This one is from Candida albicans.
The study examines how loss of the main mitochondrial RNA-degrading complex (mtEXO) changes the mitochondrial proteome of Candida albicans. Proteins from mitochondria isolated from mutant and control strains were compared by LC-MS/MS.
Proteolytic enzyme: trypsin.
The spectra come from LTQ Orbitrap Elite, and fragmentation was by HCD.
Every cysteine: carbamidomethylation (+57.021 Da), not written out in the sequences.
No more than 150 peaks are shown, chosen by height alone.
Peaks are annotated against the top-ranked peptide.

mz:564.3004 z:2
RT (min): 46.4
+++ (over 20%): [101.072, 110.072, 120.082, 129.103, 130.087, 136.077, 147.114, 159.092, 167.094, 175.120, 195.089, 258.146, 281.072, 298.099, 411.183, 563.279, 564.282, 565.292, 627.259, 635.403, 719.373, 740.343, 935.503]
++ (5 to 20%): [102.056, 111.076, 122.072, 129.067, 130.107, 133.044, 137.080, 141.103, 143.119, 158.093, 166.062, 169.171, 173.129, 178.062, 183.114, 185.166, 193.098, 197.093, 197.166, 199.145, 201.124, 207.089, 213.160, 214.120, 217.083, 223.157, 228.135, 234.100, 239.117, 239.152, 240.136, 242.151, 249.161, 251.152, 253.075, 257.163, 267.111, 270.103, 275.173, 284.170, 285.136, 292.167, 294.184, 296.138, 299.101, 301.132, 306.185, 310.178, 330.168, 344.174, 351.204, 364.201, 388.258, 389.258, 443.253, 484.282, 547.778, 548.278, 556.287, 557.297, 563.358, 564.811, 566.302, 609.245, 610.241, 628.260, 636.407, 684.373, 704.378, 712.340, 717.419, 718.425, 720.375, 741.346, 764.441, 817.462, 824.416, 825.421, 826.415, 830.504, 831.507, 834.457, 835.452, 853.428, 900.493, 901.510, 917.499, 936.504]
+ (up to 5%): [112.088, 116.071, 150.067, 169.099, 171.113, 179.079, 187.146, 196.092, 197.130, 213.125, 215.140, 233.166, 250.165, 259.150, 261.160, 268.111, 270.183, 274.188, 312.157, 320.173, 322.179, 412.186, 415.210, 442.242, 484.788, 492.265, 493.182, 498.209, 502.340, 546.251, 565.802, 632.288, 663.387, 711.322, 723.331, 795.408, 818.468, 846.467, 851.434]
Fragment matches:
m/z 147.11: y1
m/z 275.17: y2
m/z 388.26: y3
m/z 717.42: y6
m/z 830.50: y7
m/z 484.28: y8++
m/z 298.10: b2
m/z 411.18: b3
m/z 627.26: b5
m/z 740.34: b6
m/z 853.43: b7
m/z 129.10: y1-H2O
m/z 130.09: y1-NH3
m/z 257.16: y2-H2O
m/z 258.15: y2-NH3
m/z 609.25: b5-H2O
m/z 133.04: a1
m/z 270.10: a2
m/z 312.16: internal LSE-H2O
m/z 330.17: internal LSE
m/z 443.25: internal LSEI
m/z 101.07: imm. Q
m/z 102.06: imm. E
m/z 110.07: imm. H
m/z 111.08: imm. H 13C
m/z 130.11: y1-H2O 13C
m/z 259.15: y2-NH3 13C
m/z 299.10: b2 13C
m/z 412.19: b3 13C
m/z 628.26: b5 13C
m/z 718.43: y6 13C
m/z 741.35: b6 13C
m/z 831.51: y7 13C
Peptide: CHLSEILQK
Conf.: very high
Close rivals: nothing close
Theoretical neutral mass: 1126.5805 Da | Mass error: +5.1 ppm | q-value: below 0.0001 | Source protein: Altered inheritance of mitochondria protein 23, mitochondrial (AIM23, Q59YU1) | Observed mass: 1126.586 Da | Residues whose order the peaks leave open: S4-E5